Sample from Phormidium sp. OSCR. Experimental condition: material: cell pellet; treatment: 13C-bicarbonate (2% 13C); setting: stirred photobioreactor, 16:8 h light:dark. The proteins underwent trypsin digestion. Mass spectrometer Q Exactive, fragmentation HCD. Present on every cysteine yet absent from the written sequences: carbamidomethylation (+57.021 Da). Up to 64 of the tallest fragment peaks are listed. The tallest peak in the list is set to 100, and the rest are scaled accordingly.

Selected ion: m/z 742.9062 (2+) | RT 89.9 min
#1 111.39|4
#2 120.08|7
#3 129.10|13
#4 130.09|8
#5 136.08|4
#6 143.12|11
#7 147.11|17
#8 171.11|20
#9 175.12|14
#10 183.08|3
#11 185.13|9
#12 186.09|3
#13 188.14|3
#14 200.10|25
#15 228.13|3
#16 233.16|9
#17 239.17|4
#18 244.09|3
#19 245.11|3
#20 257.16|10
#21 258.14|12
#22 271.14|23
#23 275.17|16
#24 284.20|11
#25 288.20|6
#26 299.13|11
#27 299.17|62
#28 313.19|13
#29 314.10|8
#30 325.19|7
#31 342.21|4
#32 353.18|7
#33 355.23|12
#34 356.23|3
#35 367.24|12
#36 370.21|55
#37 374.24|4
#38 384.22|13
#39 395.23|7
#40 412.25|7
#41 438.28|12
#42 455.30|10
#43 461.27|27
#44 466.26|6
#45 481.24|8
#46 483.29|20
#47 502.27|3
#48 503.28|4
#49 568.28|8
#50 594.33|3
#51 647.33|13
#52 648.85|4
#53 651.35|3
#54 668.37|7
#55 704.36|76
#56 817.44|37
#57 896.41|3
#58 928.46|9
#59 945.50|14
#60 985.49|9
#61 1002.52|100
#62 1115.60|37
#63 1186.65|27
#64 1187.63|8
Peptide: VAQALGQIGGESVQK - 0.99
Formula: C63H109N19O22 | Theoretical neutral mass: 1483.7995 Da | Mass error: -1.1 ppm | Explained intensity: 80% | Cleavages seen: 12 of 14 | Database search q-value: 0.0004 | Precursor neutral mass: 1483.798 Da | Order not shown by the fragments: V1-A2, G10-E11
Annotation: 129.10 y1-H2O | 130.09 y1-NH3 | 143.12 a2 | 147.11 y1 | 171.11 b2 | 185.13 int(AL) | 186.09 int(GQ) | 200.10 int(AQ) | 228.13 int(VQ) | 244.09 int(GGE) | 257.16 y2-H2O | 258.14 y2-NH3 | 271.14 int(AQA) | 275.17 y2 | 299.17 b3 | 313.19 int(QAL) | 342.21 a4 | 353.18 b4-NH3 | 356.23 y3-H2O | 370.21 b4 | 374.24 y3 | 384.22 int(AQAL) | 412.25 int(LGQI) | 455.30 a5 | 461.27 y4 | 466.26 b5-NH3 | 483.29 b5 | 647.33 y6 | 648.85 y13-H2O++ | 651.35 b7-NH3 | 668.37 b7 | 704.36 y7 | 817.44 y8 | 945.50 y9 | 985.49 y10-NH3 | 1002.52 y10 | 1115.60 y11 | 1186.65 y12